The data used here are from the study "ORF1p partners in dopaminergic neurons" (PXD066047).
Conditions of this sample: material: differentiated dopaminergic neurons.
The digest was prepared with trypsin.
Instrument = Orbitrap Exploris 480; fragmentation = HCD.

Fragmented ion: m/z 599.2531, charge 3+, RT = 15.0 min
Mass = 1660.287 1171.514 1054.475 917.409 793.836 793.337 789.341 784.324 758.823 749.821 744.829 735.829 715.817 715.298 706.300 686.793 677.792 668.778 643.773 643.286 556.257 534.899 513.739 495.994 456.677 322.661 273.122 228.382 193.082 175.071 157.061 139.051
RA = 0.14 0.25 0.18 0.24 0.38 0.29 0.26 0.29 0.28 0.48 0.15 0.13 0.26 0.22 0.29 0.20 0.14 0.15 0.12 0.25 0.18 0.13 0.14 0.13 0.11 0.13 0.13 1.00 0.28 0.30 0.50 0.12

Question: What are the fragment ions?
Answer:
193.082  y2
273.122  b3
789.341  b8
917.409  b9
1054.475  b10
556.257  b11++
643.286  b13++
686.793  b14++
715.298  b15++
758.823  b16++
175.071  y2-H2O
677.792  b14-H2O++
706.300  b15-H2O++
749.821  b16-H2O++
793.337  b17-H2O++
793.836  b17-NH3++

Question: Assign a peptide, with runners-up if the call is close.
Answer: SGQSSRGEQHGSSSGSSSS (firm, 99%)